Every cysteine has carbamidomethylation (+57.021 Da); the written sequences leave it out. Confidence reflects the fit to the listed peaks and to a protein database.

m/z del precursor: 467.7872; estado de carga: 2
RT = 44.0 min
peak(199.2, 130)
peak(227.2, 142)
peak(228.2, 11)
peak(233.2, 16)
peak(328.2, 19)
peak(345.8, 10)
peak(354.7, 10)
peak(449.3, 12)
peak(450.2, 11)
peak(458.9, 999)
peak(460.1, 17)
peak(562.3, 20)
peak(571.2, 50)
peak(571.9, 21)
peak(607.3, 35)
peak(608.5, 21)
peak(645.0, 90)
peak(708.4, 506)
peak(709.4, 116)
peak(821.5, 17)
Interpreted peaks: 458.9 is precursor-H2O++, 708.4 is y6, 227.2 is b2, 199.2 is a2, 709.4 is y6 M+1, 607.3 is y5, 328.2 is b3
Possible sequences: {"LLTFEALK": "firm"}
Precursor mass error: +6.8 ppm | Order not shown by the fragments: F4-K8

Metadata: Sample conditions: run type: standard; material: synthetic tryptic peptide pool. Acquisition details: instrument Orbitrap Fusion ETD, fragmentation CID. Fragments were measured at unit resolution, so match them within 0.5 m/z. These are synthetic peptides, not a digest.